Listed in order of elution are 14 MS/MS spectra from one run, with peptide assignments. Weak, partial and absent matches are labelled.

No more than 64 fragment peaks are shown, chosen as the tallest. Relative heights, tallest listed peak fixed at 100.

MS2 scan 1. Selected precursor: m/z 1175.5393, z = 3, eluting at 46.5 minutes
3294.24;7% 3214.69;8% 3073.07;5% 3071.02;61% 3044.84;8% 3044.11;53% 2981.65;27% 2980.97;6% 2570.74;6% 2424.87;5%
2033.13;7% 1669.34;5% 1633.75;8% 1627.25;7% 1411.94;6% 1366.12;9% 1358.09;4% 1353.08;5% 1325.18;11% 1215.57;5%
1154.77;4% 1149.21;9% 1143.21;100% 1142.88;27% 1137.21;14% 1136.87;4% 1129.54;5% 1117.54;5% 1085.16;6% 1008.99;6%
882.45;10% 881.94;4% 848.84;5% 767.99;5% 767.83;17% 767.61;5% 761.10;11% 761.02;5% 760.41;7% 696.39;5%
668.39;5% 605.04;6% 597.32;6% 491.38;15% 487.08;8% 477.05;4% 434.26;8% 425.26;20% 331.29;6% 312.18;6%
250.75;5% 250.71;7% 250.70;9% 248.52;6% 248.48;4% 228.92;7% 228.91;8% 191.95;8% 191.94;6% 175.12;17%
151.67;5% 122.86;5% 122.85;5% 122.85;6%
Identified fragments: 175.12 y1, 312.18 y2, 425.26 y3, 881.94 y14²⁺, 1358.09 y22²⁺, 434.26 b1, 597.32 b2, 696.39 b3, 1366.12 y23-H3PO4²⁺, 668.39 a3, 1142.88 prec-H3PO4³⁺, 1143.21 prec-H3PO4³⁺ 13C
Peptide call: [TMTpro]-EYVNS[Phospho]TSEESHDEDEIRPVQQQDLHR (0.40); [TMTpro]-EYVNSTS[Phospho]EESHDEDEIRPVQQQDLHR (0.20); [TMTpro]-EYVNSTSEES[Phospho]HDEDEIRPVQQQDLHR (0.15); [TMTpro]-EYVNST[Phospho]SEESHDEDEIRPVQQQDLHR (0.15)
Localization is not certain.
From protein: Outer mitochondrial transmembrane helix translocase (Atad1, Q9D5T0)
Organism: Mus musculus

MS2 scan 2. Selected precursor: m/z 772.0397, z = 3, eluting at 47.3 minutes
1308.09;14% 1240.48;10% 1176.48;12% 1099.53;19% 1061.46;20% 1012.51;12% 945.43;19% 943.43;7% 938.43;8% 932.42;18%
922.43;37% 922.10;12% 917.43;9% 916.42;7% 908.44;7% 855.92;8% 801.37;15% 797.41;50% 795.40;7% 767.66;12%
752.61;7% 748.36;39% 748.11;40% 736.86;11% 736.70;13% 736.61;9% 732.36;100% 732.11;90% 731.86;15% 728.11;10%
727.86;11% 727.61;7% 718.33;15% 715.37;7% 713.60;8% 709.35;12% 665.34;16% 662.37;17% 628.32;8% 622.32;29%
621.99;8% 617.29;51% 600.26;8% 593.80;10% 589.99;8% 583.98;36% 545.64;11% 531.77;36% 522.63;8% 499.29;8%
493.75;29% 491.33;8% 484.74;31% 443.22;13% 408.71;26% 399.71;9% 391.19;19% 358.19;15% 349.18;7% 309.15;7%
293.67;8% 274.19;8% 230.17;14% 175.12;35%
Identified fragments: 175.12 y1, 274.19 y2, 499.29 b2, 293.67 b3²⁺, 715.37 b4, 358.19 b4²⁺, 408.71 b5²⁺, 797.41 y7-H3PO4, 1012.51 y9-H3PO4, 1099.53 y10-H3PO4, 349.18 b4-H2O²⁺, 399.71 b5-H2O²⁺, 443.22 b6-H2O²⁺, 493.75 b7-H2O²⁺, 593.80 b9-H2O²⁺
Peptide call: [TMTpro]-GHSETSTLSSQPS[Phospho]IDEVR (0.50); [TMTpro]-GHSET[Phospho]STLSSQPSIDEVR (0.25); [TMTpro]-GHSETS[Phospho]TLSSQPSIDEVR (0.20)
Localization is not certain.

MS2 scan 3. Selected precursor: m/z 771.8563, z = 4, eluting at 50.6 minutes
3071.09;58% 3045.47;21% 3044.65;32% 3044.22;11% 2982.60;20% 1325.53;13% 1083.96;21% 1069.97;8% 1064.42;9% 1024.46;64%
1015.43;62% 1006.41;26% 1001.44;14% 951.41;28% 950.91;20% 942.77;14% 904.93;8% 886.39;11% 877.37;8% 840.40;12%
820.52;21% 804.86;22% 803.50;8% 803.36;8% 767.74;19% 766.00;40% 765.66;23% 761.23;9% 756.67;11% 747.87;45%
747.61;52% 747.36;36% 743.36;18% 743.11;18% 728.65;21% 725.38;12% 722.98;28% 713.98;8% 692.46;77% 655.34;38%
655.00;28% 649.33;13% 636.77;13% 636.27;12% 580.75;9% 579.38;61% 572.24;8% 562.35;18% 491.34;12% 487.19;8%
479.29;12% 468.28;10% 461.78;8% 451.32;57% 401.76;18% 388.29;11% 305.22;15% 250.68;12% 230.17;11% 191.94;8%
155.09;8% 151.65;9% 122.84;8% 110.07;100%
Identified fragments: 451.32 y1, 579.38 y2, 692.46 y3, 820.52 y4, 479.29 y5²⁺, 655.00 y13³⁺, 468.28 b1, 725.38 b3, 840.40 b4, 1064.42 b14²⁺, 562.35 y2-NH3, 803.50 y4-NH3, 1024.46 b6-H3PO4, 804.86 b11-H3PO4²⁺, 886.39 b12-H3PO4²⁺, 950.91 b13-H3PO4²⁺, 1015.43 b14-H3PO4²⁺, 1083.96 b15-H3PO4²⁺, 747.36 prec-H3PO4⁴⁺, 110.07 immonium H, 305.22 whole tag, 655.34 y13³⁺ 13C, 747.61 prec-H3PO4⁴⁺ 13C, 747.87 prec-H3PO4⁴⁺ 13C2, 951.41 b13-H3PO4²⁺ 13C
Peptide call: [TMTpro]-YQEDS[Phospho]DPERSDYEEHQLQK[TMTpro] (0.85); [TMTpro]-YQEDSDPERS[Phospho]DYEEHQLQK[TMTpro] (0.10)
Localization is not certain.
From protein: RNA demethylase ALKBH5 (Alkbh5, Q3TSG4)
Organism: Mus musculus
Stretches of unproven order: Q2-E3, S5-D6, P7-E14

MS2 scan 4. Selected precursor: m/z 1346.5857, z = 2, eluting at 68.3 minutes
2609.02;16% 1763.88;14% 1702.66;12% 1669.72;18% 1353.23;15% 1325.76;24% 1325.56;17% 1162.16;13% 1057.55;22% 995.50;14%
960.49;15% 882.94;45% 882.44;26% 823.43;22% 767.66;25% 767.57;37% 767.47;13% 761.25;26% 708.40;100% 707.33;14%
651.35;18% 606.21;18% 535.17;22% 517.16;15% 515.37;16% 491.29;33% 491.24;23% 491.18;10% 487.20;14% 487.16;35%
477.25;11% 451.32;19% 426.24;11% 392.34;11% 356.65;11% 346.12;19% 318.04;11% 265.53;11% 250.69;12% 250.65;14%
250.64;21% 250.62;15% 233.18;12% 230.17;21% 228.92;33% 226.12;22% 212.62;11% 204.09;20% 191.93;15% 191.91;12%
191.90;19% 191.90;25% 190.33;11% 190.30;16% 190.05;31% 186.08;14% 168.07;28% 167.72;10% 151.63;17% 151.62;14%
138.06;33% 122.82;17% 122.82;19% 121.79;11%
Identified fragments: 451.32 y1, 708.40 y3, 823.43 y4, 960.49 y5, 1057.55 y6, 190.05 b1, 535.17 b4, 606.21 b5, 1763.88 y14-H3PO4, 882.44 y14-H3PO4²⁺, 517.16 b4-H2O, 346.12 ETD internal, 426.24 PGLAS internal, 882.94 y14-H3PO4²⁺ 13C
Peptide call: [Acetyl]-M[Oxidation]ETDAPQPGLASPDS[Phospho]PHDPC[Carbamidomethyl]K[TMTpro] (0.70); [Acetyl]-M[Oxidation]ETDAPQPGLAS[Phospho]PDSPHDPC[Carbamidomethyl]K[TMTpro] (0.20)
Localization is not certain.
From protein: RNA-binding protein Musashi homolog 1 (Msi1, Q61474)
Organism: Mus musculus

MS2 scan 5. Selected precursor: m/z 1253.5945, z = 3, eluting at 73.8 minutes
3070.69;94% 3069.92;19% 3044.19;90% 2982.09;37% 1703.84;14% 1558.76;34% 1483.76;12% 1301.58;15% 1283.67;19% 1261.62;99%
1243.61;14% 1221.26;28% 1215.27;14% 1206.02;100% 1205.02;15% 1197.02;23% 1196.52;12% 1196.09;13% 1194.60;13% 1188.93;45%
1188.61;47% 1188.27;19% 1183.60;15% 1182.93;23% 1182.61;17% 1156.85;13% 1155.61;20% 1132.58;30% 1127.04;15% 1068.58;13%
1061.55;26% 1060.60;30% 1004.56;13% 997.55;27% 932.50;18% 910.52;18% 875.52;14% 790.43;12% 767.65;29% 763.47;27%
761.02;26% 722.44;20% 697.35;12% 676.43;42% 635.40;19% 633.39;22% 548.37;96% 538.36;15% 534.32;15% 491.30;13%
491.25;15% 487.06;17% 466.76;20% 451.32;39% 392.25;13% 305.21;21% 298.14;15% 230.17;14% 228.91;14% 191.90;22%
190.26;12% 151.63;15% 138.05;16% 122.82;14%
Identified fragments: 451.32 y1, 676.43 y3, 763.47 y4, 1060.60 y7, 392.25 b1, 534.32 b3, 633.39 b4, 875.52 b6, 1004.56 b7, 305.21 whole tag
Peptide call: [TMTpro]-SAAVLEEHAQEDTAQETHLS[Phospho]S[Phospho]PAESPQK[TMTpro] (0.55); [TMTpro]-SAAVLEEHAQEDTAQET[Phospho]HLSS[Phospho]PAESPQK[TMTpro] (0.15); [TMTpro]-SAAVLEEHAQEDT[Phospho]AQETHLSS[Phospho]PAESPQK[TMTpro] (0.10)
Localization is not certain.

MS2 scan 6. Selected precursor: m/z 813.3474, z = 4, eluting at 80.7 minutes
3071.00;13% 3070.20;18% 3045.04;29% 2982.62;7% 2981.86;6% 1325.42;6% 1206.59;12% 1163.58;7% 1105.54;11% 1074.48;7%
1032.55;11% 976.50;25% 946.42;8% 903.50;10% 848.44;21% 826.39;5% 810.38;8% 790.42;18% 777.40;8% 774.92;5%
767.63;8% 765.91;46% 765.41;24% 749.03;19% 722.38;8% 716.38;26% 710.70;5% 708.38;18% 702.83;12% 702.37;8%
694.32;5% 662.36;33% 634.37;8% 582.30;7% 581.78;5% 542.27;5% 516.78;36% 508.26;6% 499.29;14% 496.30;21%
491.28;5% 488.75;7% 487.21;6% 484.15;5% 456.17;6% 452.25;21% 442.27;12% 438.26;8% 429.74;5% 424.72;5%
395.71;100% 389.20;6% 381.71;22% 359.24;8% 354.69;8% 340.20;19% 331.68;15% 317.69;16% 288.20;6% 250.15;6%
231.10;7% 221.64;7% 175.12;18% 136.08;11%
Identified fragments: 175.12 y1, 288.20 y2, 359.24 y3, 496.30 y4, 708.38 y6, 354.69 y6²⁺, 946.42 y8, 1074.48 y10, 442.27 b1, 221.64 b1²⁺, 499.29 b2, 250.15 b2²⁺, 662.36 b3, 331.68 b3²⁺, 790.42 b4, 395.71 b4²⁺, 903.50 b5, 452.25 b5²⁺, 1032.55 b6, 516.78 b6²⁺, 1163.58 b7, 582.30 b7²⁺, 777.40 y7-H3PO4, 389.20 y7-H3PO4²⁺, 848.44 y8-H3PO4, 424.72 y8-H3PO4²⁺, 976.50 y10-H3PO4, 488.75 y10-H3PO4²⁺, 1105.54 y11-H3PO4, 1206.59 y12-H3PO4, 508.26 b6-NH3²⁺, 702.83 b10-H3PO4²⁺, 634.37 a3, 231.10 TE internal, 136.08 immonium Y
Peptide call: [TMTpro]-HGYQLEMGS[Phospho]DVDTETEGAAS[Phospho]PDHALR (0.95)
From protein: Teneurin-1 (Tenm1, Q9WTS4)
Organism: Mus musculus
Stretches of unproven order: G8-E16, G17-A18, A19-S20, P21-D22

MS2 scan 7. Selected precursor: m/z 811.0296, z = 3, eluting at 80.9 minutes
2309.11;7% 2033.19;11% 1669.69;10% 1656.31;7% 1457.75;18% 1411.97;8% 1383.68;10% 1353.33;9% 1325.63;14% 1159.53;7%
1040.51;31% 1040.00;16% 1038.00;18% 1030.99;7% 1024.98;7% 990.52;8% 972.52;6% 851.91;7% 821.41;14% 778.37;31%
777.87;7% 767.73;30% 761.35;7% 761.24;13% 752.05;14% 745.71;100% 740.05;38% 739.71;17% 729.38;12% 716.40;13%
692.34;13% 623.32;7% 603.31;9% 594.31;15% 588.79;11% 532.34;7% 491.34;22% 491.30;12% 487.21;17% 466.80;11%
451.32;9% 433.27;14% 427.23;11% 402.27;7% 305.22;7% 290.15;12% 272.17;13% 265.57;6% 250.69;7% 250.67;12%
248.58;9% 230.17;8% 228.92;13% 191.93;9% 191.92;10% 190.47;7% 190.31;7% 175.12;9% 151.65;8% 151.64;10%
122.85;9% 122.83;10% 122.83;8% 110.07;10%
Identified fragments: 175.12 y1, 290.15 y2, 603.31 y5, 716.40 y6, 427.23 y7²⁺, 433.27 b1, 532.34 b2, 623.32 y11-H3PO4²⁺, 990.52 b7-H3PO4, 778.37 prec-H3PO4³⁺, 110.07 immonium H, 305.22 whole tag
Peptide call: [TMTpro]-QVNSTSS[Phospho]PS[Phospho]PEHLLAEDR (0.45); [TMTpro]-QVNS[Phospho]TSSPS[Phospho]PEHLLAEDR (0.25); [TMTpro]-QVNSTS[Phospho]SPS[Phospho]PEHLLAEDR (0.10); [TMTpro]-QVNST[Phospho]SSPS[Phospho]PEHLLAEDR (0.10)
Localization is not certain.
From protein: Uracil phosphoribosyltransferase homolog (Uprt, B1AVZ0)
Organism: Mus musculus

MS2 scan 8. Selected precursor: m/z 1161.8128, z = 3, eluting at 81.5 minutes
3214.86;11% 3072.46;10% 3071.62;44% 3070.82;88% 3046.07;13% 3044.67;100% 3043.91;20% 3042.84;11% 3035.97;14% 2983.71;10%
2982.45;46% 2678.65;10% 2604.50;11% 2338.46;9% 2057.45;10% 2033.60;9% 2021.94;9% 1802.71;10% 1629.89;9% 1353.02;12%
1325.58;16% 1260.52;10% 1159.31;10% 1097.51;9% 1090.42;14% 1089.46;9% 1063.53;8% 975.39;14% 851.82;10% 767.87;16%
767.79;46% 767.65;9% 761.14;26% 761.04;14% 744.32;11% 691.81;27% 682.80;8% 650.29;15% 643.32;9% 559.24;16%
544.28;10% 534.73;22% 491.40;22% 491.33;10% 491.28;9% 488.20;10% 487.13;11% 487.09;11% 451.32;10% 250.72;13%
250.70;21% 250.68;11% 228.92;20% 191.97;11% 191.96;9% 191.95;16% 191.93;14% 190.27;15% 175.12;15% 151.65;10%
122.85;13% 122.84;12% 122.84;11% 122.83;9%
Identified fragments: 175.12 y1, 559.24 y4, 744.32 y6, 975.39 y8, 488.20 y8²⁺, 1090.42 y9, 1260.52 y11, 650.29 b8²⁺, 1802.71 y16-NH3, 534.73 b6-H2O²⁺, 544.28 b7-H3PO4²⁺, 691.81 b9-H3PO4²⁺, 767.79 b10-NH3²⁺
Peptide call: [TMTpro]-HNS[Phospho]FDTVNT[Phospho]ALVEDSEGLDC[Carbamidomethyl]AGQHC[Carbamidomethyl]SR (0.55); [TMTpro]-HNSFDT[Phospho]VNT[Phospho]ALVEDSEGLDC[Carbamidomethyl]AGQHC[Carbamidomethyl]SR (0.25); [TMTpro]-HNS[Phospho]FDT[Phospho]VNTALVEDSEGLDC[Carbamidomethyl]AGQHC[Carbamidomethyl]SR (0.05)
Localization is not certain.
From protein: Ankyrin repeat- and BTB/POZ domain-containing protein 3 (Abtb3, Q6GQW0)
Organism: Mus musculus

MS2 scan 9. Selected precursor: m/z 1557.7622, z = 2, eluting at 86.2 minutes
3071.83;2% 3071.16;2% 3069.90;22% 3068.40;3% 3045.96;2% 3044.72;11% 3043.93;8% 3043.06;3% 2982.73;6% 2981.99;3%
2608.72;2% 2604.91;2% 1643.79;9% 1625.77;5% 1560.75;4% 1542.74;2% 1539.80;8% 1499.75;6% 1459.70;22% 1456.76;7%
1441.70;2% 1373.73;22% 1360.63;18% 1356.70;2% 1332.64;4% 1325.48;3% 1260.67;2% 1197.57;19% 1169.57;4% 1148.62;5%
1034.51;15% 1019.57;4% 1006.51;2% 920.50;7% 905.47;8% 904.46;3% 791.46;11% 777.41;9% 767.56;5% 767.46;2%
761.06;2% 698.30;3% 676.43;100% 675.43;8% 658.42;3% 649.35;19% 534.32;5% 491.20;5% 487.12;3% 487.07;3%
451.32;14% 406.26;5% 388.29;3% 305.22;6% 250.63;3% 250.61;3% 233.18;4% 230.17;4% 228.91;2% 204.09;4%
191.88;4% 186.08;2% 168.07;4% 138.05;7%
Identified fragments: 451.32 y1, 676.43 y3, 791.46 y4, 920.50 y5, 1019.57 y6, 1148.62 y7, 1373.73 y10, 406.26 b1, 534.32 b2, 649.35 b3, 777.41 b4, 905.47 b5, 1034.51 b6, 1197.57 b7, 1360.63 b8, 1459.70 b9, 1560.75 b10, 658.42 y3-H2O, 1356.70 y10-NH3, 1456.76 y11-H3PO4, 1441.70 b9-H2O, 1542.74 b10-H2O, 1643.79 b11-H3PO4, 1006.51 a6, 1169.57 a7, 1332.64 a8, 305.22 whole tag
Peptide call: [TMTpro]-TQDQQEYYVTT[Phospho]PGAEVEDPQK[TMTpro] (0.90)
From protein: Ankyrin-2 (Ank2, Q8C8R3)
Organism: Mus musculus
Stretches of unproven order: P12-A14, P19-Q20

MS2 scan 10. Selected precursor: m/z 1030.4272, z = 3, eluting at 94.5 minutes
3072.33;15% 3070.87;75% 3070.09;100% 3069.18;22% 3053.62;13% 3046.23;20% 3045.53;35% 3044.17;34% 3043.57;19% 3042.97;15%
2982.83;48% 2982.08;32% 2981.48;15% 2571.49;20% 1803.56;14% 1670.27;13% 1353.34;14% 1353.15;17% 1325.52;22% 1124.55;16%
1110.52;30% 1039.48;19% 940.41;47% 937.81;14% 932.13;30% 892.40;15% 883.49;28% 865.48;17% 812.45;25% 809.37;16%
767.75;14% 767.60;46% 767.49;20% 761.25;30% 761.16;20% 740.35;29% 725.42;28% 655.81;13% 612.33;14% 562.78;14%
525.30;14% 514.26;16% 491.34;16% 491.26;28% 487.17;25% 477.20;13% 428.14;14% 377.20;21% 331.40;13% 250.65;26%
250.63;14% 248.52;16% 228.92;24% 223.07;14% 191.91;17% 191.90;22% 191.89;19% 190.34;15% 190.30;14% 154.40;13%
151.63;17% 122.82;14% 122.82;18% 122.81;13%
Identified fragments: 377.20 y3, 514.26 y4, 740.35 y6, 525.30 b2, 612.33 b3, 725.42 b4, 812.45 b5, 883.49 b6, 809.37 y7-H3PO4, 940.41 y8-H3PO4, 1039.48 y9-H3PO4, 1110.52 y10-H3PO4, 865.48 b6-H2O, 1124.55 b9-H3PO4
Peptide call: [TMTpro]-GYSISAGS[Phospho]DADTENEAVMS[Phospho]PEHAMR (0.98)
From protein: Teneurin-3 (Tenm3, Q9WTS6)
Organism: Mus musculus
Stretches of unproven order: G1-Y2, G7-S19, P20-E21, A23-R25

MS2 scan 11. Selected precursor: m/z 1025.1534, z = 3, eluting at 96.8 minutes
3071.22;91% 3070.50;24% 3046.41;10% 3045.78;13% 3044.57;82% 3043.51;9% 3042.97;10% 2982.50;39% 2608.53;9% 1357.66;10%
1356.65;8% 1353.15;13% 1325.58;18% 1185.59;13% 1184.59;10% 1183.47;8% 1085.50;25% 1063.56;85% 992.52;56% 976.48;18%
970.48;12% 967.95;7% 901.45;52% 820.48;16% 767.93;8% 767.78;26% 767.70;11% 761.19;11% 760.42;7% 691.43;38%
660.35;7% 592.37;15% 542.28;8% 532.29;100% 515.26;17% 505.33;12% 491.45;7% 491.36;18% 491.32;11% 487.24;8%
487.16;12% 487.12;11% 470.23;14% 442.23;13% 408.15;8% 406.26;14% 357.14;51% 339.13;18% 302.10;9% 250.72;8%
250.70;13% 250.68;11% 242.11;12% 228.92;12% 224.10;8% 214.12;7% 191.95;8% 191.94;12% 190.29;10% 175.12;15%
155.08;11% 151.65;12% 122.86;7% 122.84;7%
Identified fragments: 175.12 y1, 532.29 y4, 660.35 y5, 901.45 y8, 1183.47 y10, 406.26 b1, 505.33 b2, 592.37 b3, 691.43 b4, 820.48 b5, 992.52 b7, 1063.56 b8, 515.26 y4-NH3, 442.23 y8-H2O²⁺, 970.48 y9-H3PO4, 1085.50 y10-H3PO4, 1356.65 y13-H3PO4, 1325.58 y26-H2O²⁺, 155.08 PG internal, 224.10 PGS-H2O internal, 242.11 PGS internal, 302.10 EGD internal, 357.14 PGSD internal, 470.23 PGSDL internal, 1357.66 y13-H3PO4 13C
Peptide call: [TMTpro]-TVSVEGDAPGSDLSTAVDS[Phospho]PGSQPPYR (0.98)
From protein: IQ motif and Sec7 domain 2 (Iqsec2, A0A9L6KDT1)
Organism: Mus musculus
Stretches of unproven order: G6-D7, P9-V17, D18-S19, P20-S22, P24-Y26

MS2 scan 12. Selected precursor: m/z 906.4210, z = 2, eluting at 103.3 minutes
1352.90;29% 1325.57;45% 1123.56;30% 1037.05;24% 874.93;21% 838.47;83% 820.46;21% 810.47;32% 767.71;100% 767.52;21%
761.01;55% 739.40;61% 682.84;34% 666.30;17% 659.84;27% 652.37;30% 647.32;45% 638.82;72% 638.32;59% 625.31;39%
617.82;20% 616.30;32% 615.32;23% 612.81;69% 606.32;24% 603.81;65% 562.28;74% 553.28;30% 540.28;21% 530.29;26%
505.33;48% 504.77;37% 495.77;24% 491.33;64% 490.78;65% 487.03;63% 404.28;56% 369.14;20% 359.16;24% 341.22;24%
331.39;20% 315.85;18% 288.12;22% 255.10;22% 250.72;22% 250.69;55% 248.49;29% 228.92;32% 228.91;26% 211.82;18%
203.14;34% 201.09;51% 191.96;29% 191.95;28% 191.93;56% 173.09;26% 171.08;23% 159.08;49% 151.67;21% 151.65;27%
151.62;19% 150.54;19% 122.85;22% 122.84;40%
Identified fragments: 203.14 y2, 404.28 b1, 505.33 b2, 652.37 b3, 739.40 b4, 838.47 b5, 820.46 b5-H2O, 1123.56 b8-H3PO4, 810.47 a5
Peptide call: [TMTpro]-VTM[Oxidation]SVS[Phospho]TDTSAEAL (0.50); [TMTpro]-VTM[Oxidation]SVST[Phospho]DTSAEAL (0.50)
Localization is not certain.
From protein: Cannabinoid receptor 1 (Cnr1, P47746)
Organism: Mus musculus

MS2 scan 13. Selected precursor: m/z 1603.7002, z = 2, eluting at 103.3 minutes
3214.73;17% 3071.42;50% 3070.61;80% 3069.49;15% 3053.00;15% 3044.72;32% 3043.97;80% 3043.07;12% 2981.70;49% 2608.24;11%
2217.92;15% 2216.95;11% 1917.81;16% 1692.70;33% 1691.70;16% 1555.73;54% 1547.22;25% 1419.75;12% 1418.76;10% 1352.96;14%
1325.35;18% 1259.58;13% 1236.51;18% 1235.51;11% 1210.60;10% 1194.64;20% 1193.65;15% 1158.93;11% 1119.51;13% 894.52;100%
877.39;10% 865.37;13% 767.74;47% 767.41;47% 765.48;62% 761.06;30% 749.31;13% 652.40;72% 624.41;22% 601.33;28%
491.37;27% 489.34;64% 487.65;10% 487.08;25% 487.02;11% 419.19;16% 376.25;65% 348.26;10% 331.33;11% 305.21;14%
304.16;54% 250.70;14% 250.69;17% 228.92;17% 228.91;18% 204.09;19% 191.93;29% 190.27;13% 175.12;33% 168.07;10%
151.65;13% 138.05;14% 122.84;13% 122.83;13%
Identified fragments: 175.12 y1, 304.16 y2, 419.19 y3, 749.31 y6, 1235.51 y11, 376.25 b1, 489.34 b2, 652.40 b3, 765.48 b4, 894.52 b5, 1193.65 b8, 1418.76 b11-H3PO4, 348.26 a1, 624.41 a3, 305.21 whole tag, 1194.64 b8 13C
Peptide call: [TMTpro]-ALYLEPSDGVS[Phospho]PTQETGEAQSQDDER (0.75); [TMTpro]-ALYLEPSDGVSPT[Phospho]QETGEAQSQDDER (0.10)
Localization is not certain.
From protein: Myotubularin-related protein 5 (Sbf1, Q6ZPE2)
Organism: Mus musculus

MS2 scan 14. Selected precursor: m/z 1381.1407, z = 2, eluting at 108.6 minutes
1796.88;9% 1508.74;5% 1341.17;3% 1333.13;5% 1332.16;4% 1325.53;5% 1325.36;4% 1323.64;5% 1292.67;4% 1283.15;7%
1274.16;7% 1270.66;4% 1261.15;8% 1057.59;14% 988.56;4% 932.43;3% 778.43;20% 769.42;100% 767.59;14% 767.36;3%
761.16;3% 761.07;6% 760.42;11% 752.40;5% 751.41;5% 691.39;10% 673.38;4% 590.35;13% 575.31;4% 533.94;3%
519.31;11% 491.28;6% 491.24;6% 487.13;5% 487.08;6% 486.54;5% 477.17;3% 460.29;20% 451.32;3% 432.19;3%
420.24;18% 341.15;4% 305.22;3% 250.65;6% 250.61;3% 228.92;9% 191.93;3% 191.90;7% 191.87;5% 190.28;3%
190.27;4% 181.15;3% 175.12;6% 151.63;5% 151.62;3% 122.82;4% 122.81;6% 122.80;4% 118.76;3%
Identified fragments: 175.12 y1, 460.29 y4, 575.31 y5, 769.42 y7, 420.24 b1, 519.31 b2, 590.35 b3, 691.39 b4, 778.43 b5, 988.56 b7, 751.41 y7-H2O, 752.40 y7-NH3, 932.43 y8-H2O, 1508.74 y14-H3PO4, 673.38 b4-H2O, 760.42 b5-H2O, 1057.59 b8-H3PO4, 305.22 whole tag
Peptide call: [TMTpro]-DVATSPIS[Phospho]PTENNTT[Phospho]PPDALTR (0.80); [TMTpro]-DVATSPIS[Phospho]PT[Phospho]ENNTTPPDALTR (0.10)
Localization is not certain.
From protein: Serine/threonine-protein kinase PAK 1 (Pak1, O88643)
Organism: Mus musculus

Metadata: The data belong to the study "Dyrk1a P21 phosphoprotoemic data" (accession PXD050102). The sample under study is from Mus musculus. The study characterises knock-in mice carrying a human autism-linked Dyrk1a frameshift mutation (I48K) and tests whether early chronic lithium treatment rescues their phenotypes. Whole-brain phospho-proteomes were compared between wild-type and mutant mice, vehicle- or lithium-treated, at postnatal day 21. Only two fraction runs are deposited, so each run likely holds several conditions. Experimental condition: material: whole brain; time: postnatal day 21; extract: phosphopeptide immunoaffinity enrichment. Cleaved with trypsin. Acquisition: HCD on Orbitrap Fusion.